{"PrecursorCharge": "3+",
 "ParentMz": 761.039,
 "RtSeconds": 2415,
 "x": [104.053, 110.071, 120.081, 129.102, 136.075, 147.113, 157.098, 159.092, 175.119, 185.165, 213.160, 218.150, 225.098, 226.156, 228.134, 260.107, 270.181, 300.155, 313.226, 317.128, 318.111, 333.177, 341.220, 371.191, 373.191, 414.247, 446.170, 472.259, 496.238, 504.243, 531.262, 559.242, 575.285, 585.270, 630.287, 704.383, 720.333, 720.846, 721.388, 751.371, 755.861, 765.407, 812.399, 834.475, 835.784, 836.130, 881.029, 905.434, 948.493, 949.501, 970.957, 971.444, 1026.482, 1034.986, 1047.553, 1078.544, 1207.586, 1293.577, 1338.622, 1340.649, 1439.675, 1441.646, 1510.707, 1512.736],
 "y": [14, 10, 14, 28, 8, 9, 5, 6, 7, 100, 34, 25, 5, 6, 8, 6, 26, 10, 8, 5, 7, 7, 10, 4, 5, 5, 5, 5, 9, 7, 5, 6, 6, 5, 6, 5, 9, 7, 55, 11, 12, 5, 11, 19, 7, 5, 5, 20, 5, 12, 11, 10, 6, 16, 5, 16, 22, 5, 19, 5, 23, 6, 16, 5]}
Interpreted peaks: 147.113 y1, 218.150 y2, 333.177 y3, 496.238 y4, 721.388 y6, 834.475 y7, 949.501 y8, 1078.544 y9, 1207.586 y10, 1338.622 y11, 1439.675 y12, 720.333 y12++, 1510.707 y13, 755.861 y13++, 812.399 y14++, 905.434 y16++, 970.957 y17++, 1034.986 y19++, 213.160 b2, 270.181 b3, 341.220 b4, 472.259 b5, 129.102 y1-H2O, 531.262 y9-NH3++, 1026.482 y19-NH3++, 185.165 a2, 313.226 a4, 157.098 internal-VG, 226.156 internal-PK, 228.134 internal-VGA, 260.107 internal-GAM, 300.155 internal-GEL, 317.128 internal-GAMG, 318.111 internal-MGE, 371.191 internal-GELA, 504.243 internal-PKYD, 575.285 internal-PKYDA, 104.053 M immonium, 136.075 Y immonium
Sequence: LVGAMGELATMEEDLPKYDAK
Confidence in the match: 0.99
Modified residues: none; Elemental formula: C99H161N23O34S2; Monoisotopic mass: 2280.1018 Da; Share of listed intensity explained: 79%; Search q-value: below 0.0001; Protein: Corrinoid adenosyltransferase (Amuc_0913, B2UQL0); Residues: 64-84; Measured neutral mass: 2280.095 Da; Order not shown by the fragments: L1-V2, G6-E7, P16-K17

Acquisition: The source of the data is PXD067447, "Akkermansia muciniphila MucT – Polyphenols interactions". The material is from Akkermansia muciniphila ATCC BAA-835. Recorded for this sample: strain: MucT (ATCC BAA-835); material: cells; medium: basal medium; treatment: vehicle control; time: 21 h. The protease here was trypsin. MS2 spectra: HCD, acquired on Orbitrap Exploris 480.